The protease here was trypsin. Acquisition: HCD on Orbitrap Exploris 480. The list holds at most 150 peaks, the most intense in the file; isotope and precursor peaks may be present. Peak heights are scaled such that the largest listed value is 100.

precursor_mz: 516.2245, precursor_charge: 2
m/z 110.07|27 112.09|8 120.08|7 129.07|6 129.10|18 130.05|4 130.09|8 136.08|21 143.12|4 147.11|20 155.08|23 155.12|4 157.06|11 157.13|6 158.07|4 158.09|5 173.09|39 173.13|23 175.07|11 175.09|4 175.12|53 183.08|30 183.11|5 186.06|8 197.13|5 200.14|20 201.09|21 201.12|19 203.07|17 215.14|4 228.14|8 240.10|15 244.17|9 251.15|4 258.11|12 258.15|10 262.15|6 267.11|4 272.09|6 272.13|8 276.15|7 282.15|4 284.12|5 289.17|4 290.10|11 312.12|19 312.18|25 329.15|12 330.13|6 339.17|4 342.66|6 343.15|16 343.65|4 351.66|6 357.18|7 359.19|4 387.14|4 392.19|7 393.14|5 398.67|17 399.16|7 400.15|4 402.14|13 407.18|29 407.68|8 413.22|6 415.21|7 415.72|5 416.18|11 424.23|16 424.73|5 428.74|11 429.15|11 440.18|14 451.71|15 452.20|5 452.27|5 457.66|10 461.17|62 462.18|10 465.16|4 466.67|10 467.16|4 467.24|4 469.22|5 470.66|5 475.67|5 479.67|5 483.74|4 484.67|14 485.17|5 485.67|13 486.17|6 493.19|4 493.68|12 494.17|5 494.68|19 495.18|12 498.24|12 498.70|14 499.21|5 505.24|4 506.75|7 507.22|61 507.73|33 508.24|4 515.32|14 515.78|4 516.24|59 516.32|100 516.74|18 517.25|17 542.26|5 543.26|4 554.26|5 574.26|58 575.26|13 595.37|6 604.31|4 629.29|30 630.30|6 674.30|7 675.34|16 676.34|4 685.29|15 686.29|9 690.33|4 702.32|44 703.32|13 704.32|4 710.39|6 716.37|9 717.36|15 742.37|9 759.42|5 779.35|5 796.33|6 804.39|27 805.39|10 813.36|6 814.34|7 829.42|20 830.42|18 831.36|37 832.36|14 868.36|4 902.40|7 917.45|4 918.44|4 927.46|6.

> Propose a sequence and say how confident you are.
{"EAEQLC(mmts)HR": 0.99}

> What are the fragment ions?
y1 (175.12), y2 (312.18), y3 (461.17), y4 (574.26), y5 (702.32), y5(2+) (351.66), y6 (831.36), y6(2+) (416.18), y7 (902.40), y7(2+) (451.71), b2 (201.09), b3 (330.13), y1-NH3 (158.09), y5-NH3 (685.29), y5-NH3(2+) (343.15), y6-H2O (813.36), y6-H2O(2+) (407.18), b2-H2O (183.08), b3-H2O (312.12), b4-H2O (440.18), a2 (173.09), precursor-H2O(2+) (507.22), internal-EQ-H2O (240.10), internal-EQ (258.11), internal-AEQ (329.15), internal-LC(mmts)H (400.15), immonium H (110.07), immonium R-NH3 (112.09), y6-H2O(2+) M+1 (407.68), y3 M+1 (462.18), y4 M+1 (575.26), y5-NH3 M+1 (686.29), y5 M+1 (703.32), y5 M+2 (704.32), y6 M+1 (832.36)